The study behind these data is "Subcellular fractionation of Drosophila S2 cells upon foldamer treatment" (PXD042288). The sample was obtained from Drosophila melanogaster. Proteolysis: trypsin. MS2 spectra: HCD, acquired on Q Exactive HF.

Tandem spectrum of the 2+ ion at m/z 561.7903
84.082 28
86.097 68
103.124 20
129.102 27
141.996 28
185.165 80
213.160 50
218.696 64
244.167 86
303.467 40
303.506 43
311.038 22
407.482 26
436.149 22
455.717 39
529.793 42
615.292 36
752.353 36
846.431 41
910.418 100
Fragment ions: 84.082 = immonium K-NH3, 86.097 = immonium L/I, 129.102 = y1-H2O, 185.165 = a2, 213.160 = b2, 244.167 = y2, 455.717 = y8 2+, 529.793 = p-CH4SO 2+, 615.292 = y5, 752.353 = y6, 910.418 = y8
Possible peptides:
1) LVSAHSM(+15.99)HPK	0.90
Error: +0.8 ppm
Cleavages seen: 4 of 9
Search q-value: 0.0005
Order not shown by the fragments: L1-V2, S3-A4, S6-H8, P9-K10